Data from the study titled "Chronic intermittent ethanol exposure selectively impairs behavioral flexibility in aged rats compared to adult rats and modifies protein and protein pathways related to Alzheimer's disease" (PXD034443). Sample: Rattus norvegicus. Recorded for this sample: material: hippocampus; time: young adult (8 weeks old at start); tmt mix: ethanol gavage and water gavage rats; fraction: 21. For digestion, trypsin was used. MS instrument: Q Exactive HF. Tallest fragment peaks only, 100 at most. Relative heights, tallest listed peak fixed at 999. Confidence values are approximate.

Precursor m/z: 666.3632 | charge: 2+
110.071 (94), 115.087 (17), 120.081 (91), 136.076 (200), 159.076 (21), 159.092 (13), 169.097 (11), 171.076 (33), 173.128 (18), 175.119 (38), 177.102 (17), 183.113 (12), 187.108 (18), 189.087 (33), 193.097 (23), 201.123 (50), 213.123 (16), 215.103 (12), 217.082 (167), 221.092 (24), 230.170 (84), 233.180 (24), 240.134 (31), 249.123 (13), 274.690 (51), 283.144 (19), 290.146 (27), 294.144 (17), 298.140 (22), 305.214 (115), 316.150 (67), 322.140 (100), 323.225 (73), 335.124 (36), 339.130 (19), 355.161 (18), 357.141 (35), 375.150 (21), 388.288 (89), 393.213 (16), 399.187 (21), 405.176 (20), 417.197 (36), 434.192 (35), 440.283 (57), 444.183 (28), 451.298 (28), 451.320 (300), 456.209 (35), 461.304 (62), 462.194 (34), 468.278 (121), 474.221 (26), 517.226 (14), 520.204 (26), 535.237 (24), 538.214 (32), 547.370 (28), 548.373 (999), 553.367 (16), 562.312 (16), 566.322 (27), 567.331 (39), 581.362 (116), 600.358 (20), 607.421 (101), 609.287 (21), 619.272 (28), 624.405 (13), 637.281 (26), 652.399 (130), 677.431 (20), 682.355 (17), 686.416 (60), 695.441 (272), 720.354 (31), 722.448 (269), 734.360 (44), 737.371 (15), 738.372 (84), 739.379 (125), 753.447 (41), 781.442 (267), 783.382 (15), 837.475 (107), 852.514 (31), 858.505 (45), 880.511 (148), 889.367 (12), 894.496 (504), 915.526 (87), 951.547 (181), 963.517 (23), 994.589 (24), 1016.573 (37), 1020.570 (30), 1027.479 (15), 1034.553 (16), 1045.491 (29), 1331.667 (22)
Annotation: y1 (451.320), y2 (548.373), y3 (695.441), y4 (858.505), y5 (915.526), y6 (1016.573), b2 (217.082), b3 (316.150), b4 (417.197), b5 (474.221), b6 (637.281), y3-H2O (677.431), b3-H2O (298.140), b4-H2O (399.187), b5-H2O (456.209), b6-H2O (619.272), a2 (189.087), a6 (609.287), int(TGY) (322.140), immonium F (120.081), immonium Y (136.076), cleaved tag (305.214)
Potential peptides:
#1 TDVTGYFPK(+304.21) - near certain, 99%
Modified residues: a TMTpro tag on K9
Molecular formula: C56[13C]7H95N11[15N]2O18
Monoisotopic mass: 1330.7094 Da
Precursor mass error: +1.9 ppm
Backbone bonds with an ion: 7 of 8
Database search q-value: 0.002
Protein match: Lysosomal alpha-glucosidase (Gaa, Q6P7A9)
Position in protein: 761-769
Precursor neutral mass: 1330.712 Da